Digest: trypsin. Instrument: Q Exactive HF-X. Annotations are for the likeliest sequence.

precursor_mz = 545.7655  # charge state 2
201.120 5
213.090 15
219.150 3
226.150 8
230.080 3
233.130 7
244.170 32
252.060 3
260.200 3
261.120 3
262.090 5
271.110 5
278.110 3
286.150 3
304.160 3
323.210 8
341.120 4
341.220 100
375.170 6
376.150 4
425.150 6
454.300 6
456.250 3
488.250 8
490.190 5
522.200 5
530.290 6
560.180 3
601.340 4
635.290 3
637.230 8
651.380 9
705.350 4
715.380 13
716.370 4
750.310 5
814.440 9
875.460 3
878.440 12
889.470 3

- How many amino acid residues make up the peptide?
  Its length is 9 residues.

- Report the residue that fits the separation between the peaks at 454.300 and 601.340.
  The step is 147.040; methionine (M) with oxidation has residue mass 147.035 and matches it.

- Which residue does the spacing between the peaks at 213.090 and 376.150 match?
  The residue matching the gap of 163.060 is tyrosine (Y), residue mass 163.063.

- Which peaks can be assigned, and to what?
  213.090  b2
244.170  y2
323.210  y3-H2O
341.220  y3
375.170  int. NM[Oxidation]L
376.150  b3
425.150  int. YNM[Oxidation]
454.300  y4
456.250  y8-CH4SO²⁺
488.250  y8²⁺
490.190  b4
522.200  int. PYNM[Oxidation]
601.340  y5
635.290  int. PYNM[Oxidation]L
637.230  b5
651.380  y6-CH4SO
715.380  y6
750.310  b6
814.440  y7-CH4SO
878.440  y7

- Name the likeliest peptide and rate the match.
  DPYNM[Oxidation]LPPK
Confidence in the match: 0.99
Not ruled out: none in contention

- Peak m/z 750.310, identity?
  m/z 750.310 corresponds to b6, i.e. the first 6 residues (DPYNML), charge 1+.

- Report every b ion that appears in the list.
  b2, b3, b4, b5 and b6.

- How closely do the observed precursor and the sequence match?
  Using the theoretical m/z of 545.7655, one obtains an error of 0.0 ppm.

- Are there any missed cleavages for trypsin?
  No, none.